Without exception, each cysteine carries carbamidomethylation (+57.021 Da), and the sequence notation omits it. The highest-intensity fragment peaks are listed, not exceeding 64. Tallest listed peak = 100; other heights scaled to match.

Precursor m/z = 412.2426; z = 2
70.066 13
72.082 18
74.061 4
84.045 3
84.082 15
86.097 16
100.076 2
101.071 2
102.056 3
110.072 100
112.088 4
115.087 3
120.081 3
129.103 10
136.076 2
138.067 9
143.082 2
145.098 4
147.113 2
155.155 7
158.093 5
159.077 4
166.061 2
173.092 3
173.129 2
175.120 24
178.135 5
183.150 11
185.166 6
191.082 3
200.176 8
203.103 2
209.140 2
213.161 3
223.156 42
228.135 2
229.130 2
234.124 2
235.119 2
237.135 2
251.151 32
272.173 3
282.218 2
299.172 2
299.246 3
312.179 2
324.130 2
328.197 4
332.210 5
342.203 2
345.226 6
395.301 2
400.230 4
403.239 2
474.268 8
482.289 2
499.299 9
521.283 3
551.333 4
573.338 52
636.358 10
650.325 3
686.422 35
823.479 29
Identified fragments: y1 175.12; y3 345.23; y4 474.27; y5 573.34; y6 686.42; b2 251.15; y1-NH3 158.09; y2-NH3 229.13; y3-NH3 328.20; b3-H2O 332.21; a2 223.16; precursor-H2O^2 403.24; precursor 823.48; internal LV-CO 185.17; internal LV 213.16; internal LVE 342.20; imm. V 72.08; imm. E-H2O 84.05; imm. L/I 86.10; imm. E 102.06; imm. H 110.07; imm. R-NH3 112.09
Suggested sequence: HLVEVAR
Confidence: 99%
Monoisotopic mass: 822.4712 Da
Precursor error: -0.7 ppm
Cleavages seen: 5 of 6
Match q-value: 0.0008
Source protein: Beta-hexosaminidase (exo I1, A0ABY3YZZ6)
Protein positions: 259-265
Measured neutral mass: 822.471 Da
Residues the ladder does not order: V5-A6

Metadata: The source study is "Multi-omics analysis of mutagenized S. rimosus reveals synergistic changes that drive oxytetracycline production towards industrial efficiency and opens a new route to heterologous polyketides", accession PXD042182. The biological material was derived from Streptomyces rimosus subsp. rimosus. Recorded for this sample: material: cells. The protein sample was treated with trypsin for digestion. Analysis was carried out on Q Exactive HF. Where isotope peaks gave a fragment's charge, it was converted to its singly charged m/z.